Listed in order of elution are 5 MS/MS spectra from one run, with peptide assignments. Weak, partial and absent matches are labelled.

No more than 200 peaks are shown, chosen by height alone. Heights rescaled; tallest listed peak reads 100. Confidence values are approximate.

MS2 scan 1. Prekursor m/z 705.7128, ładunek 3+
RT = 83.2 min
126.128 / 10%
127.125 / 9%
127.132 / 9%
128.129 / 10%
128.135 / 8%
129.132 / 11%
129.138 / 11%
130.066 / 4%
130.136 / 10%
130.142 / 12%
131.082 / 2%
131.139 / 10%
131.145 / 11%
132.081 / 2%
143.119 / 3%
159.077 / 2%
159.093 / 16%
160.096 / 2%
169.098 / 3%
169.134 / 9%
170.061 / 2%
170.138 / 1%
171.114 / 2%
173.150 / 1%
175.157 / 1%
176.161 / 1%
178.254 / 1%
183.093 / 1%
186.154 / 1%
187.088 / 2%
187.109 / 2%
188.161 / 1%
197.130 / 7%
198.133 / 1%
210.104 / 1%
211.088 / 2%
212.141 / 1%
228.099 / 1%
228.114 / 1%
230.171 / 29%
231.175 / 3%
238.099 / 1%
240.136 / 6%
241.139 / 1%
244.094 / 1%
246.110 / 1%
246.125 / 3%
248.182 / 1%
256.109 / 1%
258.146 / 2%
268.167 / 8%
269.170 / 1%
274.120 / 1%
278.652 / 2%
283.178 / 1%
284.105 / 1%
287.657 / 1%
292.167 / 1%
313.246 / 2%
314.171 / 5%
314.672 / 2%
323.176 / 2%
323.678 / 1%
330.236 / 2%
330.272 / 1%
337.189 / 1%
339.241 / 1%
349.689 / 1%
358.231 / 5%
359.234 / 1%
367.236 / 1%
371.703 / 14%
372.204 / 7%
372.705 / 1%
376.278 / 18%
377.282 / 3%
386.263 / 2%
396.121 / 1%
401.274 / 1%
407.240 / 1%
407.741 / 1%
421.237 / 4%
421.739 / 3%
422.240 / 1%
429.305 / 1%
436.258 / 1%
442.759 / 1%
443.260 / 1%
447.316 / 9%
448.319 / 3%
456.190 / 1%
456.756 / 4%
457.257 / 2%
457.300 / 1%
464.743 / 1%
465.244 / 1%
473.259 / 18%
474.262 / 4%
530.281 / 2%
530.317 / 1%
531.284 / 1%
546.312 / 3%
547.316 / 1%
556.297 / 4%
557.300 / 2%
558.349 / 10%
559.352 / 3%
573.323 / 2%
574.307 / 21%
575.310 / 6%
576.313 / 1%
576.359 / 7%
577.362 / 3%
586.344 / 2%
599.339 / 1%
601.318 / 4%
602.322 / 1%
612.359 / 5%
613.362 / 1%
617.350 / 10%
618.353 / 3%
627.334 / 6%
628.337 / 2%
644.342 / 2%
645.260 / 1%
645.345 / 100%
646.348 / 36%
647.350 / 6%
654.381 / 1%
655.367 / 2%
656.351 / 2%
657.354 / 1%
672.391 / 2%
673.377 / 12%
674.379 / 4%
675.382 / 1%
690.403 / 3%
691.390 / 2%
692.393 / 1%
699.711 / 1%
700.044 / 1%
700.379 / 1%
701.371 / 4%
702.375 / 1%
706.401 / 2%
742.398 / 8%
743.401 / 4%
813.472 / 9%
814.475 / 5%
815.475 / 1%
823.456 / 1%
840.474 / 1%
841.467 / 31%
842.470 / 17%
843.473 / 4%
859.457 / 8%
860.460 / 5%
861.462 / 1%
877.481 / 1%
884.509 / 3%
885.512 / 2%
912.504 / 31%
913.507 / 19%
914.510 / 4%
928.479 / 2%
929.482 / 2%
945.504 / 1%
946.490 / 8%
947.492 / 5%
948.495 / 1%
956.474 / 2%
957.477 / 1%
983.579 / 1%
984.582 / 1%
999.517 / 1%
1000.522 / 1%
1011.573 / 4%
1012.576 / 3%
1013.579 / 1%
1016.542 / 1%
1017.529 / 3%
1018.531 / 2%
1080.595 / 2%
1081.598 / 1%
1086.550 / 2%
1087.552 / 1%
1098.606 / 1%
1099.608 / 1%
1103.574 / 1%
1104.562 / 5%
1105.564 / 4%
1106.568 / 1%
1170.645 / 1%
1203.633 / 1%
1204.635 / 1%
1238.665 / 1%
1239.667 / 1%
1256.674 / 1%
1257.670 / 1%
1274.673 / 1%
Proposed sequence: (tmt)-QDTAPVAVSASWN(-nh3)EAK(tmt) 75%; alternatively anything else 25%
Neutral mass: 2114.117 Da
Fragment matches:
reporter	126.128
reporter	127.125
reporter	127.132
reporter	128.129
reporter	128.135
reporter	129.132
reporter	129.138
reporter	130.136
reporter	130.142
internal SA-CO	131.082
reporter	131.139
reporter	131.145
internal VA-CO	143.119
internal SA	159.077
imm(W)	159.093
imm(W) M+1	160.096
internal AP	169.098
internal PV-CO	169.134
internal PV-CO M+1	170.138
internal VA	171.114
internal VS	187.109
internal PV	197.130
internal PV M+1	198.133
internal SAS-H2O	228.099
whole tag	230.171
whole tag M+1	231.175
internal AVS-H2O	240.136
internal AVS-H2O M+1	241.139
internal SAS	246.110
internal SW-CO	246.125
internal WN(-nh3)-CO	256.109
internal AVS	258.146
internal APV	268.167
internal APV M+1	269.170
internal SW	274.120
internal WN(-nh3)	284.105
a_1	330.236
y_4++	337.189
b_1	358.231
b_1 M+1	359.234
internal PVAV	367.236
y_1	376.278
y_1 M+1	377.282
y_2-H2O	429.305
y_2	447.316
y_2 M+1	448.319
y_6-H2O++	464.743
y_6-H2O++ M+1	465.244
b_2	473.259
b_2 M+1	474.262
a_3	546.312
a_3 M+1	547.316
b_3-H2O	556.297
b_3-H2O M+1	557.300
y_3-H2O	558.349
y_3-H2O M+1	559.352
b_3	574.307
b_3 M+1	575.310
b_3 M+2	576.313
y_3	576.359
y_3 M+1	577.362
a_4	617.350
a_4 M+1	618.353
b_4-H2O	627.334
b_4-H2O M+1	628.337
b_4	645.345
b_4 M+1	646.348
b_4 M+2	647.350
y_4-H2O	655.367
y_4-NH3	656.351
y_4-NH3 M+1	657.354
y_4	673.377
y_4 M+1	674.379
y_4 M+2	675.382
prec-H2O+++	699.711
prec-H2O+++ M+1	700.044
prec-H2O+++ M+2	700.379
b_5	742.398
b_5 M+1	743.401
a_6	813.472
a_6 M+1	814.475
a_6 M+2	815.475
b_6-H2O	823.456
b_6	841.467
b_6 M+1	842.470
b_6 M+2	843.473
y_5	859.457
y_5 M+1	860.460
y_5 M+2	861.462
a_7	884.509
a_7 M+1	885.512
b_7	912.504
b_7 M+1	913.507
b_7 M+2	914.510
y_6-H2O	928.479
y_6-H2O M+1	929.482
y_6	946.490
y_6 M+1	947.492
y_6 M+2	948.495
a_8	983.579
a_8 M+1	984.582
y_7-H2O	999.517
y_7-H2O M+1	1000.522
b_8	1011.573
b_8 M+1	1012.576
b_8 M+2	1013.579
y_7	1017.529
y_7 M+1	1018.531
b_9-H2O	1080.595
b_9-H2O M+1	1081.598
y_8-H2O	1086.550
y_8-H2O M+1	1087.552
b_9	1098.606
b_9 M+1	1099.608
y_8	1104.562
y_8 M+1	1105.564
y_8 M+2	1106.568
y_9	1203.633
y_9 M+1	1204.635
b_11-H2O	1238.665
b_11-H2O M+1	1239.667
b_11	1256.674
b_11 M+1	1257.670
y_10	1274.673

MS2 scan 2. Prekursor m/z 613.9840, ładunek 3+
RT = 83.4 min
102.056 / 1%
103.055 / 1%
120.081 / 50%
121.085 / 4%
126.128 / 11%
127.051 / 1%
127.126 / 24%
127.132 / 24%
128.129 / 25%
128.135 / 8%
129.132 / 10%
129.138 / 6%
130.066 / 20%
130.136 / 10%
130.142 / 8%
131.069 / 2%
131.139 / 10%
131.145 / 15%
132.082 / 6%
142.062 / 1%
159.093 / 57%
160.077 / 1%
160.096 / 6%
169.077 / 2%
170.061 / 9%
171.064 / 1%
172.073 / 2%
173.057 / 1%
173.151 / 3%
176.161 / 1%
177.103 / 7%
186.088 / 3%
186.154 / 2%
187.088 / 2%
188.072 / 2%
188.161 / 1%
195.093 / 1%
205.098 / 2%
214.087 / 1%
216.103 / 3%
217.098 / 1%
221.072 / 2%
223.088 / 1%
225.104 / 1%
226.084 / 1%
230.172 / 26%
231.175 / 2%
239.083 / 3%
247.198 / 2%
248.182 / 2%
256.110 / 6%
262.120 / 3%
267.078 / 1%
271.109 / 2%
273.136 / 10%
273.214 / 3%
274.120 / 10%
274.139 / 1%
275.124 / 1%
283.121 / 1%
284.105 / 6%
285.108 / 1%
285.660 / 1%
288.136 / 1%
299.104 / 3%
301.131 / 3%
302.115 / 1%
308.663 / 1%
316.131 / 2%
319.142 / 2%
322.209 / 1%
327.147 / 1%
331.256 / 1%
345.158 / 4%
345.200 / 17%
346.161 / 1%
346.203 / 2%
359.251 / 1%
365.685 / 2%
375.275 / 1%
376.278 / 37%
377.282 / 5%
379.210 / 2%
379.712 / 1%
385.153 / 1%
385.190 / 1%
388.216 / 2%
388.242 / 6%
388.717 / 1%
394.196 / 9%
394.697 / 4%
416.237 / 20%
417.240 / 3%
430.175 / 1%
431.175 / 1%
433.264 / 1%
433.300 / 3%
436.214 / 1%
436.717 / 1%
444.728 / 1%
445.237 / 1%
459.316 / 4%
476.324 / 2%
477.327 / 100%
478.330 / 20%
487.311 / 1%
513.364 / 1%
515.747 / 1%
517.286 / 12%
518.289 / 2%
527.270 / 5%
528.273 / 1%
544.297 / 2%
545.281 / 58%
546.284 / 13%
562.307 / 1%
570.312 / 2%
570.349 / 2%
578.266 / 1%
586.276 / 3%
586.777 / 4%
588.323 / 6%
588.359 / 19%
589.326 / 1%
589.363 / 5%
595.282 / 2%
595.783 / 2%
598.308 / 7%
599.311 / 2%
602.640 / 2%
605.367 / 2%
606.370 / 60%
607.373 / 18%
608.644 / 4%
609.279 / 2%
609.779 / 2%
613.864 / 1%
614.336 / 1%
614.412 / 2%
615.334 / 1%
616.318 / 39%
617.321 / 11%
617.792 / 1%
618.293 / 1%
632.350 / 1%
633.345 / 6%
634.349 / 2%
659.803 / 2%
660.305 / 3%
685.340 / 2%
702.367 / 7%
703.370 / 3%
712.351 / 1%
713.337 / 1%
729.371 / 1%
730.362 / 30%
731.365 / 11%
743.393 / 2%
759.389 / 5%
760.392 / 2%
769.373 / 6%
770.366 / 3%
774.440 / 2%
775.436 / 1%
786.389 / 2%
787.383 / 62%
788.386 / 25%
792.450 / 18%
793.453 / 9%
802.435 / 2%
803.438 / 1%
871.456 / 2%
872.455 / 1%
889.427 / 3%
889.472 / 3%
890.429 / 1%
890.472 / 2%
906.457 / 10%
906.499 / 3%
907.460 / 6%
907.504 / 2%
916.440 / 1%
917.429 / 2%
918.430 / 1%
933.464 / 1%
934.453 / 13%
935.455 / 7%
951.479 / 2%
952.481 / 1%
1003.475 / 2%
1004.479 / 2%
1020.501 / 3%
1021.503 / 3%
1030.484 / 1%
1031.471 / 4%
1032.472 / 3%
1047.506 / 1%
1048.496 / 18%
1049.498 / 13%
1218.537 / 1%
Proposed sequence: (tmt)-DAQ(deam)ANGFNWETK(tmt) 99%
PTMs: a TMT 6/10/11-plex tag on the N-terminus, deamidation on Q3 and a TMT 6/10/11-plex tag on K12
Calculated monoisotopic mass: 1838.9205 Da
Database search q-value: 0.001
Neutral mass: 1838.930 Da
Fragment matches:
imm(E)	102.056
imm(F)	120.081
imm(F) M+1	121.085
reporter	126.128
reporter	127.126
reporter	127.132
reporter	128.129
reporter	128.135
reporter	129.132
reporter	129.138
reporter	130.136
reporter	130.142
reporter	131.139
reporter	131.145
imm(W)	159.093
imm(W) M+1	160.096
internal NG	172.073
internal GF-CO	177.103
internal AN	186.088
internal GF	205.098
whole tag	230.172
whole tag M+1	231.175
internal FN	262.120
internal NW-CO	273.136
internal NW-CO M+1	274.139
internal WE-CO	288.136
internal NW	301.131
internal WE	316.131
internal NGF	319.142
b_1	345.200
b_1 M+1	346.203
y_1-NH3	359.251
y_1	376.278
y_1 M+1	377.282
y_4-NH3++	388.216
a_2	388.242
y_4-NH3++ M+1	388.717
b_2	416.237
b_2 M+1	417.240
internal NWE	430.175
y_5-NH3++	445.237
y_2-H2O	459.316
y_2	477.327
y_2 M+1	478.330
a_3	517.286
a_3 M+1	518.289
b_3-H2O	527.270
b_3-H2O M+1	528.273
b_3	545.281
b_3 M+1	546.284
a_4	588.323
y_3-H2O	588.359
a_4 M+1	589.326
y_3-H2O M+1	589.363
b_4-H2O	598.308
b_4-H2O M+1	599.311
y_3	606.370
y_3 M+1	607.373
b_4	616.318
b_4 M+1	617.321
a_5	702.367
a_5 M+1	703.370
b_5-H2O	712.351
b_5-NH3	713.337
b_5	730.362
b_5 M+1	731.365
a_6	759.389
a_6 M+1	760.392
b_6-H2O	769.373
y_4-H2O	774.440
b_6	787.383
b_6 M+1	788.386
y_4	792.450
y_4 M+1	793.453
y_5-NH3	889.472
y_5-NH3 M+1	890.472
a_7	906.457
y_5	906.499
a_7 M+1	907.460
y_5 M+1	907.504
b_7-H2O	916.440
b_7-NH3	917.429
b_7-NH3 M+1	918.430
b_7	934.453
b_7 M+1	935.455
a_8	1020.501
a_8 M+1	1021.503
b_8-H2O	1030.484
b_8-NH3	1031.471
b_8-NH3 M+1	1032.472
b_8	1048.496
b_8 M+1	1049.498

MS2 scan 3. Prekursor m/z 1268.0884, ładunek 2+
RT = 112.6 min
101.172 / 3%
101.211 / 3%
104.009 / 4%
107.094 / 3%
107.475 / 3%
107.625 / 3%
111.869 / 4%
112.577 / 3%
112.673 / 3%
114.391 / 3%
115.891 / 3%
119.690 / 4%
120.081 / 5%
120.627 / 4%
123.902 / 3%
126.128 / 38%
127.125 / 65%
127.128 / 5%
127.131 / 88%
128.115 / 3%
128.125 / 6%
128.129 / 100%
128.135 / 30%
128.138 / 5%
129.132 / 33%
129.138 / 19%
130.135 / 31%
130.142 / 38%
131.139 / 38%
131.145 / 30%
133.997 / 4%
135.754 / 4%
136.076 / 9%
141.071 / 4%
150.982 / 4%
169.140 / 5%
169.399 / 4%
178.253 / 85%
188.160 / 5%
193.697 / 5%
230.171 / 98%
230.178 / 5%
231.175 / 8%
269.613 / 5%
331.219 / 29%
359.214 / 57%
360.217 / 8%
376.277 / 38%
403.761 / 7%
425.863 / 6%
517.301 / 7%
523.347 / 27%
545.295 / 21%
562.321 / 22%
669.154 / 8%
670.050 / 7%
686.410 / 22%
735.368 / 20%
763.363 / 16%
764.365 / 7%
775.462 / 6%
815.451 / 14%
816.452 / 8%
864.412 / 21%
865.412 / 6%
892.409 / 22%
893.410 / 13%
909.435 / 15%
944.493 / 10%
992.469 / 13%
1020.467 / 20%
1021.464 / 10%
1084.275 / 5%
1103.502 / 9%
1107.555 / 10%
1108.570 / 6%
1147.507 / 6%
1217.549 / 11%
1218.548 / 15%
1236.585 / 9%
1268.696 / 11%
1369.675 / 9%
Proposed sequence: (tmt)-EWW(diox)EQM(ox)NFYEEYFK(tmt) 90%
PTMs: a TMT 6/10/11-plex tag on the N-terminus, dioxidation on W3, oxidation on M6 and a TMT 6/10/11-plex tag on K14
Calculated monoisotopic mass: 2534.1506 Da
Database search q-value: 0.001
Neutral mass: 2534.162 Da
Fragment matches:
imm(F)	120.081
reporter	126.128
reporter	127.125
reporter	127.128
reporter	127.131
reporter	128.125
reporter	128.129
reporter	128.135
reporter	128.138
reporter	129.132
reporter	129.138
reporter	130.135
reporter	130.142
reporter	131.139
reporter	131.145
imm(Y)	136.076
whole tag	230.171
whole tag M+1	231.175
a_1	331.219
b_1	359.214
b_1 M+1	360.217
y_1	376.277
a_2	517.301
y_2	523.347
b_2	545.295
y_3	686.410
a_3	735.368
b_3	763.363
b_3 M+1	764.365
y_4	815.451
y_4 M+1	816.452
a_4	864.412
a_4 M+1	865.412
b_4	892.409
b_4 M+1	893.410
y_5	944.493
a_5	992.469
b_5	1020.467
b_5 M+1	1021.464
b_6-CH4SO	1103.502
y_6	1107.555
b_7-CH4SO	1217.549
b_7-CH4SO M+1	1218.548

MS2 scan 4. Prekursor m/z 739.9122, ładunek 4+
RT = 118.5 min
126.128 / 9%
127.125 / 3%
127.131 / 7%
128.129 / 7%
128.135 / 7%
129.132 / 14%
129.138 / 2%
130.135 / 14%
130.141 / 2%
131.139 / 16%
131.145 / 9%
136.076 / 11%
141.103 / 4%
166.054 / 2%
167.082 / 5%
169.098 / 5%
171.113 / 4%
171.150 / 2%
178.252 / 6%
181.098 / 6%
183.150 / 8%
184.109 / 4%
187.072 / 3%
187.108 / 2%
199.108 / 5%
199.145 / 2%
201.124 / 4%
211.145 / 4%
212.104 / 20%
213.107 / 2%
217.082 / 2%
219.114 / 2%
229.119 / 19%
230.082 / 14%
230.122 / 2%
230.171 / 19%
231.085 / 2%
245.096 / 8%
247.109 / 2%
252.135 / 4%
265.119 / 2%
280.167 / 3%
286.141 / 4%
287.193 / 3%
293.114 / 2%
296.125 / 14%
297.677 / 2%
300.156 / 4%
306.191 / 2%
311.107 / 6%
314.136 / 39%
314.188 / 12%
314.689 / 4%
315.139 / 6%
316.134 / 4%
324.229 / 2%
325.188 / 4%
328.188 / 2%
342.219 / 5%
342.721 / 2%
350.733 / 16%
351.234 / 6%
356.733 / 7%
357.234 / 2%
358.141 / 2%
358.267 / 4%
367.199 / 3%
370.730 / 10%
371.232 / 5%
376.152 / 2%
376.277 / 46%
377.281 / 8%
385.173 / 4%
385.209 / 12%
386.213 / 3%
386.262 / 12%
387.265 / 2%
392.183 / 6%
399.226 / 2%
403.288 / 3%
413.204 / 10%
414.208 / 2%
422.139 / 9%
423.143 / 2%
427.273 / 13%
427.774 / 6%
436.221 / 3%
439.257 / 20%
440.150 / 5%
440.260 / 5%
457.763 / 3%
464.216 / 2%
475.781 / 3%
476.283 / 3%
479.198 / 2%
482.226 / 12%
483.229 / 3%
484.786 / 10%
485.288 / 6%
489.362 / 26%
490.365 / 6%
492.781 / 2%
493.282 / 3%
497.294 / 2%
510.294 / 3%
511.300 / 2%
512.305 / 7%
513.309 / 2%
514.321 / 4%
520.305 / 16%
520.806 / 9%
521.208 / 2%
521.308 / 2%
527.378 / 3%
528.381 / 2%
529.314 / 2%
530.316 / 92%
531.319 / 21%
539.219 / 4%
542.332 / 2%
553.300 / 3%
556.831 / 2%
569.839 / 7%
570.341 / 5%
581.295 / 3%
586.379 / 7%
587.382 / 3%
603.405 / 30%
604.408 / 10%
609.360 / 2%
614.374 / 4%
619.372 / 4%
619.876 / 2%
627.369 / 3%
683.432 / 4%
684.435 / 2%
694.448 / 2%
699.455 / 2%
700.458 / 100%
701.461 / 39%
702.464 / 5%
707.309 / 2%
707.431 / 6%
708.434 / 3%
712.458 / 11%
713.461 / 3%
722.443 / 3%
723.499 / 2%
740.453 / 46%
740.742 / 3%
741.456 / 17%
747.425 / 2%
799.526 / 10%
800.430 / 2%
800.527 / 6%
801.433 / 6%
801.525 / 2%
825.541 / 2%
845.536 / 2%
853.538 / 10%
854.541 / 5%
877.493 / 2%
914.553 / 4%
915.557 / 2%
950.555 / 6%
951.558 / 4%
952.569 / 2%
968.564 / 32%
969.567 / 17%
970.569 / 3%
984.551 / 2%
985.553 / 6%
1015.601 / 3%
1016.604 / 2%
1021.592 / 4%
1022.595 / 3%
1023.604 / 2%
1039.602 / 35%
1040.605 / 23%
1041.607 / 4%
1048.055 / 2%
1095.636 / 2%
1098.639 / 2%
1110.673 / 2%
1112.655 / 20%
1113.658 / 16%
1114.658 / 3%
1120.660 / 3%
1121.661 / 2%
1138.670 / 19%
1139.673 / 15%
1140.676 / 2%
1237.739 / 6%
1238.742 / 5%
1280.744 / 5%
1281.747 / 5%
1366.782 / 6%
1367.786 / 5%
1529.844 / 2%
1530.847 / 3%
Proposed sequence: (tmt)-GVQP(ox)LLDAVVEYM(ox)PAPTDVPNIK(tmt) 60%; alternatively anything else 40%
Neutral mass: 2955.620 Da
Fragment matches:
reporter	126.128
reporter	127.125
reporter	127.131
reporter	128.129
reporter	128.135
reporter	129.132
reporter	129.138
reporter	130.135
reporter	130.141
reporter	131.139
reporter	131.145
imm(Y)	136.076
internal PA-CO	141.103
internal PA	169.098
internal AV	171.113
internal VV-CO	171.150
internal PT-H2O	181.098
internal PN-CO	184.109
internal DA	187.072
internal PT	199.108
internal VV	199.145
internal LD-CO	201.124
internal PN	212.104
internal PN M+1	213.107
internal TD	217.082
internal LD	229.119
internal LD M+1	230.122
whole tag	230.171
internal M(ox)P	245.096
internal EY-CO	265.119
internal DAV	286.141
b_1	287.193
internal EY	293.114
internal PTD-H2O	296.125
internal LDA	300.156
internal YM(ox)	311.107
internal PTD	314.136
internal PTD M+1	315.139
internal M(ox)PA	316.134
internal PNI	325.188
internal VVE	328.188
y_4-NH3++	342.219
y_4-NH3++ M+1	342.721
y_4++	350.733
y_4++ M+1	351.234
a_2	358.267
internal PAPT	367.199
y_1	376.277
y_1 M+1	377.281
internal APTD	385.173
internal DAVV	385.209
internal DAVV M+1	386.213
b_2	386.262
b_2 M+1	387.265
internal VEY	392.183
internal LDAV	399.226
internal PTDV	413.204
internal PTDV M+1	414.208
internal EYM(ox)-H2O	422.139
internal EYM(ox)-H2O M+1	423.143
internal EYM(ox)	440.150
internal YM(ox)PA	479.198
internal PAPTD	482.226
internal PAPTD M+1	483.229
y_2	489.362
y_2 M+1	490.365
b_3-NH3	497.294
b_3	514.321
internal VEYM(ox)	539.219
y_8++	556.831
internal PAPTDV	581.295
y_3-NH3	586.379
y_3-NH3 M+1	587.382
y_3	603.405
y_3 M+1	604.408
b_4-H2O	609.360
b_4	627.369
y_4-NH3	683.432
y_4-NH3 M+1	684.435
y_4	700.458
y_4 M+1	701.461
y_4 M+2	702.464
b_5-H2O	722.443
y_5	799.526
y_5 M+1	800.527
y_5 M+2	801.525
a_6	825.541
b_6	853.538
b_6 M+1	854.541
y_6	914.553
y_6 M+1	915.557
b_7-H2O	950.555
b_7-H2O M+1	951.558
b_7-H2O M+2	952.569
b_7	968.564
b_7 M+1	969.567
b_7 M+2	970.569
y_7	1015.601
y_7 M+1	1016.604
b_8-H2O	1021.592
b_8-H2O M+1	1022.595
b_8-H2O M+2	1023.604
b_8	1039.602
b_8 M+1	1040.605
b_8 M+2	1041.607
y_8-NH3	1095.636
a_9	1110.673
y_8	1112.655
y_8 M+1	1113.658
y_8 M+2	1114.658
b_9-H2O	1120.660
b_9-H2O M+1	1121.661
b_9	1138.670
b_9 M+1	1139.673
b_9 M+2	1140.676
b_10	1237.739
b_10 M+1	1238.742
y_10	1280.744
y_10 M+1	1281.747
b_11	1366.782
b_11 M+1	1367.786
b_12	1529.844
b_12 M+1	1530.847

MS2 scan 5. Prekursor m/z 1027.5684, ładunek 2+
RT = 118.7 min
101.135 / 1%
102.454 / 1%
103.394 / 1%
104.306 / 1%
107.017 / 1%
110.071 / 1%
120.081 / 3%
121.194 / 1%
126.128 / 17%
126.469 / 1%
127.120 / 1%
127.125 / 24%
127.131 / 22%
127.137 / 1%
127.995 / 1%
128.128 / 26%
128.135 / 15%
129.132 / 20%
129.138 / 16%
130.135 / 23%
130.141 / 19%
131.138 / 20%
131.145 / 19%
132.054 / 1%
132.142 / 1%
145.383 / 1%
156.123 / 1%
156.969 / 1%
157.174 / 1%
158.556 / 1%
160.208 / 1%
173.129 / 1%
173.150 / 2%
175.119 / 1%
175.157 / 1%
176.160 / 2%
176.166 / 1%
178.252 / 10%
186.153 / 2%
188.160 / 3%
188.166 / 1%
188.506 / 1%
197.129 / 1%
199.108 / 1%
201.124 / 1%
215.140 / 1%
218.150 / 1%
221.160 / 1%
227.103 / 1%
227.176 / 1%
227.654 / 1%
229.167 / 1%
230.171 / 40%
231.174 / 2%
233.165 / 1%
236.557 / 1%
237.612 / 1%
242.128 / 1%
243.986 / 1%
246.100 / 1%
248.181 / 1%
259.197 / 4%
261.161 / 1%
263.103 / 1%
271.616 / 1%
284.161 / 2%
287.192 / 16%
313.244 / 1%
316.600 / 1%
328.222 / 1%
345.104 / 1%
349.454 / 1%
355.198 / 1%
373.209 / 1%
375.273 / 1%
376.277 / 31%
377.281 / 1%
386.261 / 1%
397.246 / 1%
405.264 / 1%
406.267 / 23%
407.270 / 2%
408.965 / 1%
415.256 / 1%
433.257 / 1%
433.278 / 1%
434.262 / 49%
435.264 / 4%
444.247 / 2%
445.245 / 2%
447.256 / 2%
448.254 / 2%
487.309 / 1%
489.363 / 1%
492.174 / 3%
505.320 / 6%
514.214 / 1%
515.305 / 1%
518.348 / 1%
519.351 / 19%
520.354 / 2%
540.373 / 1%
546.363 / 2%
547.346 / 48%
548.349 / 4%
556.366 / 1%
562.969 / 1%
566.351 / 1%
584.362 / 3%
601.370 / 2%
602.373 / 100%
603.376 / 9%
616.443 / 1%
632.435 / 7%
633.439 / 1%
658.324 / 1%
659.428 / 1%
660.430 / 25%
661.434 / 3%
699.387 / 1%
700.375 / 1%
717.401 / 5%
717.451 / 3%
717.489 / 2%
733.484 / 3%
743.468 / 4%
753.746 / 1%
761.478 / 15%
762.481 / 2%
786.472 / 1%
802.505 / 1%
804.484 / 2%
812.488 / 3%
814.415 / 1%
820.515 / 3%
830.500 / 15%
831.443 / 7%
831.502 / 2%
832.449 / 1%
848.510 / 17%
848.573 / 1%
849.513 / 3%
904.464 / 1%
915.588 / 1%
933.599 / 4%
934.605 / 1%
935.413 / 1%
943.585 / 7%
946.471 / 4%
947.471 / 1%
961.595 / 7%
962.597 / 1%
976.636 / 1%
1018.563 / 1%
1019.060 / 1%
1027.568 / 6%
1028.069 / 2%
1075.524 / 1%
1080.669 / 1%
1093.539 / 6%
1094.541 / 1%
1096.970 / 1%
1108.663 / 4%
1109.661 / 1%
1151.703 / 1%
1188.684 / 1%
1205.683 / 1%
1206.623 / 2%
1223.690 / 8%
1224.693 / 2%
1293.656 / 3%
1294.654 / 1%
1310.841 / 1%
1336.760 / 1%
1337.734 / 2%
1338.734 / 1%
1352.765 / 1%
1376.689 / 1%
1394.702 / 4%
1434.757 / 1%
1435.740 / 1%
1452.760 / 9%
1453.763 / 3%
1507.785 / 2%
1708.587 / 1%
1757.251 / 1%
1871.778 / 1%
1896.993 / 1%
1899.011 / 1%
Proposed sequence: (tmt)-GFIITSIFDNDPQ(deam)K(tmt) 99%
PTMs: a TMT 6/10/11-plex tag on the N-terminus, deamidation on Q13 and a TMT 6/10/11-plex tag on K14
Calculated monoisotopic mass: 2053.1138 Da
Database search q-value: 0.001
Neutral mass: 2053.122 Da
Fragment matches:
imm(F)	120.081
reporter	126.128
reporter	127.120
reporter	127.125
reporter	127.131
reporter	127.137
reporter	128.128
reporter	128.135
reporter	129.132
reporter	129.138
reporter	130.135
reporter	130.141
reporter	131.138
reporter	131.145
reporter M+1	132.142
internal SI-CO	173.129
internal IT-H2O	197.129
internal PQ(deam)-CO	199.108
internal SI	201.124
internal IT	215.140
internal PQ(deam)	227.103
internal II	227.176
whole tag	230.171
whole tag M+1	231.174
internal FI-CO	233.165
a_1	259.197
internal FI	261.161
internal FD	263.103
b_1	287.192
internal IIT	328.222
internal DND	345.104
y_1	376.277
y_1 M+1	377.281
a_2	406.267
a_2 M+1	407.270
internal IITS	415.256
b_2	434.262
b_2 M+1	435.264
y_2-H2O	487.309
internal FDND	492.174
y_2	505.320
a_3	519.351
a_3 M+1	520.354
b_3	547.346
b_3 M+1	548.349
y_3-H2O	584.362
y_3	602.373
y_3 M+1	603.376
a_4	632.435
a_4 M+1	633.439
b_4	660.430
b_4 M+1	661.434
y_4-H2O	699.387
y_4-NH3	700.375
y_4	717.401
a_5	733.484
b_5-H2O	743.468
b_5	761.478
b_5 M+1	762.481
y_5-NH3	814.415
a_6	820.515
b_6-H2O	830.500
y_5	831.443
b_6-H2O M+1	831.502
y_5 M+1	832.449
b_6	848.510
b_6 M+1	849.513
a_7	933.599
a_7 M+1	934.605
b_7-H2O	943.585
y_6	946.471
y_6 M+1	947.471
b_7	961.595
b_7 M+1	962.597
prec-H2O++	1018.563
prec-H2O++ M+1	1019.060
prec++	1027.568
prec++ M+1	1028.069
y_7-H2O	1075.524
a_8	1080.669
y_7	1093.539
y_7 M+1	1094.541
b_8	1108.663
b_8 M+1	1109.661
b_9-H2O	1205.683
y_8	1206.623
b_9	1223.690
b_9 M+1	1224.693
y_9	1293.656
y_9 M+1	1294.654
b_10	1337.734
b_10 M+1	1338.734
y_10-H2O	1376.689
y_10	1394.702
b_11-H2O	1434.757
b_11-NH3	1435.740
b_11	1452.760
b_11 M+1	1453.763
y_11	1507.785

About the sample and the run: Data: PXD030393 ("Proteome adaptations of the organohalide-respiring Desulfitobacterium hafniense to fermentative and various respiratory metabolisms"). The material is from Desulfitobacterium hafniense DCB-2. Sample conditions: strain: DCB-2; material: cells; extract: OFF-Gel peptide fraction; fraction: 01. The peptides come from proteins digested with trypsin. Instrument: Orbitrap Fusion Lumos (fragmentation by HCD).